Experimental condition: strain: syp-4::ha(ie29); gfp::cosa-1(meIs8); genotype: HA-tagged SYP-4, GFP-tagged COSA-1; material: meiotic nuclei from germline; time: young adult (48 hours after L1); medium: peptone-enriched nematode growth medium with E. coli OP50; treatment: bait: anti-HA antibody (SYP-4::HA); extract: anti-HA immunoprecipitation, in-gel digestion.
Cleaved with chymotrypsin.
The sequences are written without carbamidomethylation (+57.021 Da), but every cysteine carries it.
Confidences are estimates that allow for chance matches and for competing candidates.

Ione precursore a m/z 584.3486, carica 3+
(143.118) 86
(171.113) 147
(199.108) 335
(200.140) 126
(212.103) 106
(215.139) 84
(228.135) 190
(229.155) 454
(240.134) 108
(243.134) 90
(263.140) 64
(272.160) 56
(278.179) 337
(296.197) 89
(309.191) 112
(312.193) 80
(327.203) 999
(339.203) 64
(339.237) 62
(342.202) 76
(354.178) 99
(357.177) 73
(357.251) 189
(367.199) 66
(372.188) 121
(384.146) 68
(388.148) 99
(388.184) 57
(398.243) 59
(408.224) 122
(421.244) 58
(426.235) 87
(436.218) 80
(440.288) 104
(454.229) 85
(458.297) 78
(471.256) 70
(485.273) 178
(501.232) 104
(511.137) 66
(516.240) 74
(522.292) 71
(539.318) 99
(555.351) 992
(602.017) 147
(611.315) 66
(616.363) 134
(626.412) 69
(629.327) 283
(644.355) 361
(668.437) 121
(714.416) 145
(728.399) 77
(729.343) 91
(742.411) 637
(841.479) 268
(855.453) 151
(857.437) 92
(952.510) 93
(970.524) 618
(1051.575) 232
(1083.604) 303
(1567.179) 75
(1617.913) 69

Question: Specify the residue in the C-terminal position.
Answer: L/I = leucine or isoleucine.

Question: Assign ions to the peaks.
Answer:
y2	229.16
y3	357.25
y4	458.30
y5	555.35
y5 2+	278.18
y6	668.44
b7	629.33
b8	742.41
b9	841.48
b9 2+	421.24
b10	970.52
b11	1083.60
y3-H2O	339.24
y4-H2O	440.29
b3-NH3	312.19
b7-H2O	611.32
b10-H2O	952.51
a8	714.42
internal GI-CO	143.12
internal GI	171.11
internal PT	199.11
internal EL-CO	215.14
internal EL	243.13
internal PTK-H2O	309.19
internal PTK	327.20
internal IVE	342.20
internal DAGI	357.18
internal KSGD	388.18

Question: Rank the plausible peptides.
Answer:
- LKSGDAGIVELIPTKPL [0.99]

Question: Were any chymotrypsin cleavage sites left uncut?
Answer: Uncut after L1 and L11; total 2.

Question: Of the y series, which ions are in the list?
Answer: y2, y3, y4, y5 and y6.

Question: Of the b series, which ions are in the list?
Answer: b7, b8, b9, b10 and b11.

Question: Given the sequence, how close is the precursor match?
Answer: The m/z should be 584.3486 in theory, so the error is 0.0 ppm.